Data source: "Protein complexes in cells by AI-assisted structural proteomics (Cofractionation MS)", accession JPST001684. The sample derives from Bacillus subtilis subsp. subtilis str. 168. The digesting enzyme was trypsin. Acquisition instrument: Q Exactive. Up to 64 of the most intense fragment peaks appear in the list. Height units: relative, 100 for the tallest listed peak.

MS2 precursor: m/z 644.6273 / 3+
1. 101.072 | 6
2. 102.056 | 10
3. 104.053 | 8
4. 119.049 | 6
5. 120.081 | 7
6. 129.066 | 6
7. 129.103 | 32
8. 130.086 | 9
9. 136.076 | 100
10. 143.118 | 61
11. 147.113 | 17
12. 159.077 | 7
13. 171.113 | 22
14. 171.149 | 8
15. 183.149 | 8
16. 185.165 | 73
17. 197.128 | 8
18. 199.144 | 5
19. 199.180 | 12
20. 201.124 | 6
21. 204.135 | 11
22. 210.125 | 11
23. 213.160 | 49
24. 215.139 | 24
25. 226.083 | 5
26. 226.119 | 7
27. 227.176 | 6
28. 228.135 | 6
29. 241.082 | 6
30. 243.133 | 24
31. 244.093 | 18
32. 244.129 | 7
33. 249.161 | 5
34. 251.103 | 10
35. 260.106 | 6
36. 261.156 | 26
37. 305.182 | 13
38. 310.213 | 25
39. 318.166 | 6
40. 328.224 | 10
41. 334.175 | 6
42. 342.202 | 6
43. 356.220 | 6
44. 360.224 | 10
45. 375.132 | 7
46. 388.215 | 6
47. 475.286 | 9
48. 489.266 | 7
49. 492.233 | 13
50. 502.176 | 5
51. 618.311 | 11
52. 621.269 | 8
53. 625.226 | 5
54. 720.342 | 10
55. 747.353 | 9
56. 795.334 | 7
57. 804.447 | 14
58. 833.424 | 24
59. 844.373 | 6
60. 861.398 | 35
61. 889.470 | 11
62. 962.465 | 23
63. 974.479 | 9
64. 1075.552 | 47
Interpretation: AVYSMQDYINEEEVNK
Confidence in the match: almost certain
Mods: none
Elemental formula: C83H126N20O31S
Precursor mass error: -0.9 ppm
Intensity explained: 42%
Backbone bonds with an ion: 11 of 15
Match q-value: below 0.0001
Measured neutral mass: 1930.860 Da
Residues whose order the peaks leave open: A1-V2, S4-D7
Ion assignments: Q immonium 101.07, E immonium 102.06, M immonium 104.05, y1-H2O 129.10, y1-NH3 130.09, Y immonium 136.08, a2 143.12, y1 147.11, b2 171.11, y2-NH3 244.13, y2 261.16, b3 334.18, y3 360.22, int. MQD 375.13, y4 489.27, int. NEEE 502.18, y5 618.31, y6 747.35, b7 795.33, y7-NH3 844.37, y7 861.40, y8 974.48